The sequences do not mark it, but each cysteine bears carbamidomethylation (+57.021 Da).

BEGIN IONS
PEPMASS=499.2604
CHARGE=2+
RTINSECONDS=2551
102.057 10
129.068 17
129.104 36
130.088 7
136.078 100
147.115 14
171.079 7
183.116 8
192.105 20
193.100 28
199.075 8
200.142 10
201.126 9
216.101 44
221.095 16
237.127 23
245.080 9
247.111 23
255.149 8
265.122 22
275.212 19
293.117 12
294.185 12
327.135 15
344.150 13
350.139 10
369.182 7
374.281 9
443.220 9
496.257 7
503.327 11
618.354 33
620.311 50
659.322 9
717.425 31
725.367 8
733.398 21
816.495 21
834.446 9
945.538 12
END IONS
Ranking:
- YTLPNDFK, very high
Formula: C47H68N10O14
Precursor mass error: +14.6 ppm
Share of listed intensity explained: 45%
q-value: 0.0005
Stretches of unproven order: P4-D6
Fragment annotation: immonium Y at 136.078; y5 at 620.311; y1-H2O at 129.104; a2 at 237.127; b2-H2O at 247.111; b2 at 265.122; y6 at 733.398; internal-PND at 327.135; y1 at 147.115; y2 at 294.185; y7 at 834.446; y1-NH3 at 130.088
Probable co-eluting peptide: TNLGYEVVDEVKK (3+), giving b2 at 216.101; y2 at 275.212; y3 at 374.281; y4 at 503.327; y5 at 618.354; y6 at 717.425; y7 at 816.495; y8 at 945.538

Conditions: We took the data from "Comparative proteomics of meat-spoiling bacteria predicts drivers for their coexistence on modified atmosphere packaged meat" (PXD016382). Conditions of this sample: material: bacterial cells; medium: meat simulation medium; time: exponential growth phase. The proteins had been digested by trypsin. Instrument and fragmentation method: Q Exactive HF-X, HCD.